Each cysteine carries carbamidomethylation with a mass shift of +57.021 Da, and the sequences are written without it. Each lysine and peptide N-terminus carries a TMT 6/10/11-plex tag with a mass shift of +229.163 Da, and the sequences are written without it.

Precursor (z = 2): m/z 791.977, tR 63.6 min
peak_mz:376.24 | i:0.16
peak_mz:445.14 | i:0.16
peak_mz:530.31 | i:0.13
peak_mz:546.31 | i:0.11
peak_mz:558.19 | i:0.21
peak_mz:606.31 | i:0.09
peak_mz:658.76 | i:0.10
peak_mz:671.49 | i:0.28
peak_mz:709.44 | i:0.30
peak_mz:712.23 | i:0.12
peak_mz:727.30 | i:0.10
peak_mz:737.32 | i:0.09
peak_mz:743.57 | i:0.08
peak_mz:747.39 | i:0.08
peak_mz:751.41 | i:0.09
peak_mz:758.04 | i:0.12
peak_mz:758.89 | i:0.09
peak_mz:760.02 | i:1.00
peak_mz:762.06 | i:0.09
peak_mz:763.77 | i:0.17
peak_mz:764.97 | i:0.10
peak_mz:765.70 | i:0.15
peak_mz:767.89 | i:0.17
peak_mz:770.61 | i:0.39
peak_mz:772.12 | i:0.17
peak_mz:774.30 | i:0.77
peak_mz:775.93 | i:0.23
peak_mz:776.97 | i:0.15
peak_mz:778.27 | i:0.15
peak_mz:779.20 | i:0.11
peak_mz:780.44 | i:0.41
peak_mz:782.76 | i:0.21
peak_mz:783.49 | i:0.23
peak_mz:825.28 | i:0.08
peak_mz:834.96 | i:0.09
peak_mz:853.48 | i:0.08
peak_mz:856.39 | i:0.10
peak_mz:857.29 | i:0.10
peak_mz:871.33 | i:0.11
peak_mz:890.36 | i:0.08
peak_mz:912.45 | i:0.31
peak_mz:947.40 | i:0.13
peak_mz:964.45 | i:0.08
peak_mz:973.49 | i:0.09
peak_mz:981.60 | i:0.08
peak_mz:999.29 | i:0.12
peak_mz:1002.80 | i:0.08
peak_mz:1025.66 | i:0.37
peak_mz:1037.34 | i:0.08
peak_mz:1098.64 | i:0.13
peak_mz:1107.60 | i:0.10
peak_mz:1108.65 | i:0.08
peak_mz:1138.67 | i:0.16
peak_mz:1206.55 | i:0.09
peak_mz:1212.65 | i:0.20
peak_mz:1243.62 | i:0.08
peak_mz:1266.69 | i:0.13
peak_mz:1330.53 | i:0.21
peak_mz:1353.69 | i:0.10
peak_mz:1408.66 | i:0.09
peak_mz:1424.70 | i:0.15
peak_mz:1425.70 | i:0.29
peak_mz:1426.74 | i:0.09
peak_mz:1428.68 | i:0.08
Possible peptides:
- SQIISLNLNPVR - confident
Mods: only the fixed ones
Theoretical neutral mass: 1581.9405 Da
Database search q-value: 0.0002
Neutral mass: 1581.939 Da
Order not shown by the fragments: N7-L8, P10-V11
Assignments:
445.14 b(2)
530.31 a(3)
558.19 b(3)
671.49 b(4)
712.23 y(6)
825.28 y(7)
853.48 b(6)-18
871.33 b(6)
912.45 y(8)
1025.66 y(9)
1098.64 b(8)
1138.67 y(10)
1212.65 b(9)
1266.69 y(11)
1408.66 b(11)

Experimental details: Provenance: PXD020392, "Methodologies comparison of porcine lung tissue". The sample was obtained from Sus scrofa domesticus. Experimental condition: material: lung tissue; tmt mix: control and hydrogen sulfide inhalation lung samples; fraction: fraction 4. Peptides were produced with trypsin as the protease. Recorded with CID fragmentation (instrument: Orbitrap Fusion Lumos). Low-resolution MS/MS; allow 0.5 m/z on fragment masses.